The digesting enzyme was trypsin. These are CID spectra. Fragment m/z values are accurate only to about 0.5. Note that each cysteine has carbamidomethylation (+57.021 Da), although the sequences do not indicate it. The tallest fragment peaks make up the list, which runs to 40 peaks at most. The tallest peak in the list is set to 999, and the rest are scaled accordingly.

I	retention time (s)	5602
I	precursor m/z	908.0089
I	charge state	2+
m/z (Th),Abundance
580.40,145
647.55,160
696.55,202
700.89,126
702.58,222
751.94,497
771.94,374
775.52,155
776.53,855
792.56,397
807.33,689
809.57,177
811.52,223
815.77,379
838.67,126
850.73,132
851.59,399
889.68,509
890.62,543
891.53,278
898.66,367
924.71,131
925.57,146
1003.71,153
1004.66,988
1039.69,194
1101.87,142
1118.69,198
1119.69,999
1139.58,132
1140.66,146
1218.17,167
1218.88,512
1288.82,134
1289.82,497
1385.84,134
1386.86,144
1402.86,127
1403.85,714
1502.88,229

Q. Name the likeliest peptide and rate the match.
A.
#1 IAQVNAVDLDEVLNR(+10)K(+8) | near certain

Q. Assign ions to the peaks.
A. b6-NH3 = 580.40, y5 = 647.55, b7 = 696.55, y12 2+ = 702.58, y13 2+ = 751.94, y6 = 776.53, b8 = 811.52, y15 2+ = 851.59, b9 = 924.71, y8 = 1004.66, b10 = 1039.69, y9 = 1119.69, a11 = 1140.66, y10 = 1218.88, y11 = 1289.82, y12-H2O = 1385.84, y12-NH3 = 1386.86, y12 = 1403.85, y13 = 1502.88

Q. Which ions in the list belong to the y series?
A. y5, y6, y8, y9, y10, y11, y12, y13 and y15.

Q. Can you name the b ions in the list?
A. b7, b8, b9 and b10.

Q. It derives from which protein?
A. Probable manganese-dependent inorganic pyrophosphatase (ppaC, P65752), residues 216 to 231.

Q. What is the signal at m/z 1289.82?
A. You are looking at y11 at m/z 1289.82, which corresponds to the last 11 residues (AVDLDEVLNRK), charge 1+.